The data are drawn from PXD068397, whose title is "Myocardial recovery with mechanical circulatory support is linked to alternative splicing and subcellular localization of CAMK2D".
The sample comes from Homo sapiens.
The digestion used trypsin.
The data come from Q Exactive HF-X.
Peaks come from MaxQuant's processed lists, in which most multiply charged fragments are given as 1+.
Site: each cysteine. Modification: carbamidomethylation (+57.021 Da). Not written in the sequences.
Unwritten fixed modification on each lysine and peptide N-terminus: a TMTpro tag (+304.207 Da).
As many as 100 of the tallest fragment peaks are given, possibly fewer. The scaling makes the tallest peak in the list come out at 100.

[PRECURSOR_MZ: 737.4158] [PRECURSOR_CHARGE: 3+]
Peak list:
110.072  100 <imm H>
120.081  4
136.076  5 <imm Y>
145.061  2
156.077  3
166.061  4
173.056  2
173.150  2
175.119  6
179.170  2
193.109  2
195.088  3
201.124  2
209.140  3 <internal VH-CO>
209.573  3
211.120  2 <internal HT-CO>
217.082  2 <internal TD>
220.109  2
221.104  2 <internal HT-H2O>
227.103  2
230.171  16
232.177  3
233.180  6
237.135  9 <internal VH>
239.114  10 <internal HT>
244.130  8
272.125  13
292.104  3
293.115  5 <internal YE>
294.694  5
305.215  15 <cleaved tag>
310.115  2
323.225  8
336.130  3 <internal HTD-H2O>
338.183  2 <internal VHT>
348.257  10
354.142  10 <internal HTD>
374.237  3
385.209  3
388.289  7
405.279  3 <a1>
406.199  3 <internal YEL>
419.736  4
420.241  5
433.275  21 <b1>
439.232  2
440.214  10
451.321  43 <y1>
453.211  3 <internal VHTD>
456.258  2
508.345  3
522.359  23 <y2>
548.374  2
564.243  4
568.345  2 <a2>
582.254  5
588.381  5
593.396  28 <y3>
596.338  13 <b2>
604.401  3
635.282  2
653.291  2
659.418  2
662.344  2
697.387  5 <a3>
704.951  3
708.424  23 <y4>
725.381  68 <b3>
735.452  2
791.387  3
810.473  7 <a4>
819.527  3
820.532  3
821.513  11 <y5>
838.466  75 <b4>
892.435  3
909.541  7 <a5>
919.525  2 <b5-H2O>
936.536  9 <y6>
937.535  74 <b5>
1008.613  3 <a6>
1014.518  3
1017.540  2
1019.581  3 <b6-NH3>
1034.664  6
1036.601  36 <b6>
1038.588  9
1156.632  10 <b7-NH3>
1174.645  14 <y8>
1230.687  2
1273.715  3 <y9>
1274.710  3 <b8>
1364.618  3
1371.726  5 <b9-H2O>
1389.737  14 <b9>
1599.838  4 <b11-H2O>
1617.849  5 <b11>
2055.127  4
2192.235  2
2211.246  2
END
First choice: QYELVVHTDIDAAK [0.99]
Mods: only the fixed ones
Theoretical neutral mass: 2209.2240 Da
Precursor mass error: +0.7 ppm
Matched intensity: 75%
Backbone bonds with an ion: 12 of 13
Protein: NADPH--cytochrome P450 reductase (POR, P16435)
Organism: Homo sapiens
Precursor neutral mass: 2209.226 Da
Stretches of unproven order: H7-T8